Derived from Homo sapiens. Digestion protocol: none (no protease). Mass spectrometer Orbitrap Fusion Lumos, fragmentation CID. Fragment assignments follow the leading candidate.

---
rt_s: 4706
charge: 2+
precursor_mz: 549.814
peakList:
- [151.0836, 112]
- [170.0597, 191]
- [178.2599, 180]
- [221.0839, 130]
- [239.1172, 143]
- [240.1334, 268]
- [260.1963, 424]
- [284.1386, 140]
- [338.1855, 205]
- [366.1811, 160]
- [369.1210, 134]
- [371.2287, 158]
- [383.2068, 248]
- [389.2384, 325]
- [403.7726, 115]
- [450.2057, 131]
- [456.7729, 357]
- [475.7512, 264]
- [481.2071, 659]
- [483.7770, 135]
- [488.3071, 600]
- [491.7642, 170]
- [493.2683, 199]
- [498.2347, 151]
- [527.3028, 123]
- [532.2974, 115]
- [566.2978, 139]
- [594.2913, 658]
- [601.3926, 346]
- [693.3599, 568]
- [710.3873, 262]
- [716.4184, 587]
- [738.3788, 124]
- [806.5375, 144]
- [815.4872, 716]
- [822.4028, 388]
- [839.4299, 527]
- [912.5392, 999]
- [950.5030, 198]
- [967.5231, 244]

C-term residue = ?
Leucine or isoleucine (L/I)

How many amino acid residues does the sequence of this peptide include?
Residues: 9.

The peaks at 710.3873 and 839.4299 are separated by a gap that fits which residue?
The gap is 129.0426, which matches glutamate (E), residue mass 129.0426.

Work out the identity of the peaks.
260.1963: y2, 284.1386: b2, 371.2287: y3-H2O, 383.2068: b3, 389.2384: y3, 456.7729: y8++, 475.7512: b8-NH3++, 488.3071: y4, 498.2347: b4, 601.3926: y5, 710.3873: b6, 716.4184: y6, 815.4872: y7, 839.4299: b7, 912.5392: y8, 950.5030: b8-NH3, 967.5231: b8

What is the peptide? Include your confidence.
WPVDLVEKL
Conf.: confident

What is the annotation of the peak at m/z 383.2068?
The peak at m/z 383.2068 is b3: the first 3 residues (WPV), charge 1+.

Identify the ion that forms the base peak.
Identity of m/z 912.5392: y8 - the last 8 residues (PVDLVEKL), charge 1+.

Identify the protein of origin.
Glycogen phosphorylase, liver form (PYGL, P06737), residues 388 to 396.

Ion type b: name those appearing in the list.
b2, b3, b4, b6, b7 and b8.